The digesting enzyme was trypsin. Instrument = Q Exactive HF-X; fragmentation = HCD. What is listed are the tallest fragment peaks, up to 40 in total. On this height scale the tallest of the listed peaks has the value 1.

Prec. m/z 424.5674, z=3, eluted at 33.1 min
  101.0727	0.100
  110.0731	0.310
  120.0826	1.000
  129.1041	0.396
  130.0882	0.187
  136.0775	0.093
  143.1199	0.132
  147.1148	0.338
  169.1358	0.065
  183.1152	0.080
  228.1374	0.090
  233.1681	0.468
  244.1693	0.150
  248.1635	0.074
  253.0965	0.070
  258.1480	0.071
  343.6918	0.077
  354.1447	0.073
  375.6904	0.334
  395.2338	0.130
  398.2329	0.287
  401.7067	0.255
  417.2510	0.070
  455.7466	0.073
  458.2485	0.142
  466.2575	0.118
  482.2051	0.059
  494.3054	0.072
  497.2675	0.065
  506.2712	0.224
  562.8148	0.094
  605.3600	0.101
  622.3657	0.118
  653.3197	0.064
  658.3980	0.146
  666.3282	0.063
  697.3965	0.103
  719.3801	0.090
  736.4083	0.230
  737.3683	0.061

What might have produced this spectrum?
FITDHGAIAAQK 0.99

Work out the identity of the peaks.
147.1148 is y1, 417.2510 is y4, 658.3980 is y7, 398.2329 is y8++, 455.7466 is y9++, 506.2712 is y10++, 562.8148 is y11++, 129.1041 is y1-H2O, 130.0882 is y1-NH3, 258.1480 is y2-NH3, 497.2675 is y10-H2O++, 653.3197 is b6-H2O, 233.1681 is a2, 253.0965 is int(DH), 354.1447 is int(TDH), 101.0727 is imm. Q, 110.0731 is imm. H, 120.0826 is imm. F

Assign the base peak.
The identity of the m/z 120.0826 peak is imm. F: the immonium ion of phenylalanine.